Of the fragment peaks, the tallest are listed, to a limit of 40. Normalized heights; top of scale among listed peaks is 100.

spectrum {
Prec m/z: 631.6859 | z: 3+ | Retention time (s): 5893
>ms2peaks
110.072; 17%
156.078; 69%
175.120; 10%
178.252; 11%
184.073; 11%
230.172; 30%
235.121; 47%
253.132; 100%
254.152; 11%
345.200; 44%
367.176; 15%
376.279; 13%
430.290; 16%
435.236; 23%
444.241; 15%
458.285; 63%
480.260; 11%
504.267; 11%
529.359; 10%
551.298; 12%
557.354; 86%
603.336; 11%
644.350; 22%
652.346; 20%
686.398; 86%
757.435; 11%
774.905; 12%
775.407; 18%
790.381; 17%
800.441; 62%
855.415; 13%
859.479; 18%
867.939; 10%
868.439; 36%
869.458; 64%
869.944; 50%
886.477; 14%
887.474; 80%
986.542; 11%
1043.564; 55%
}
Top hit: [TMT6plex]-DLVENSVGVVTAINPH [almost certain, 99%]
Modifications: a TMT 6/10/11-plex tag on the N-terminus
Molecular formula: C80[13C]4H138N21[15N]O27
Calculated mass: 1892.0206 Da
Mass error: +8.0 ppm
Explained intensity: 74%
Backbone bonds with an ion: 14 of 15
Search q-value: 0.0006
Source protein: Aspartate ammonia-lyase (Dhaf_4355, B8FVF8)
Location: 396-411
Taxon: Desulfitobacterium hafniense
Termini: one end was not made by the enzyme
Stretches of unproven order: none
Peak assignments: 110.072 -> H immonium | 156.078 -> y1 | 230.172 -> intact tag | 235.121 -> y2-H2O | 253.132 -> y2 | 345.200 -> b1 | 367.176 -> y3 | 430.290 -> a2 | 458.285 -> b2 | 480.260 -> y4 | 529.359 -> a3 | 551.298 -> y5 | 557.354 -> b3 | 652.346 -> y6 | 686.398 -> b4 | 800.441 -> b5 | 859.479 -> a6 | 869.458 -> b6-H2O | 887.474 -> b6 | 986.542 -> b7 | 1043.564 -> b8

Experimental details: The sample is from Desulfitobacterium hafniense DCB-2. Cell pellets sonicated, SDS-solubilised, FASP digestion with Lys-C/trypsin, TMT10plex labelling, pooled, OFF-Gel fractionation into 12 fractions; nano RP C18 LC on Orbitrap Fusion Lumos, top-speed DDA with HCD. Sample details: strain: DCB-2; material: cells; extract: OFF-Gel peptide fraction; fraction: 01. Enzyme used for proteolysis: trypsin. How were the spectra acquired? On Orbitrap Fusion Lumos, using HCD.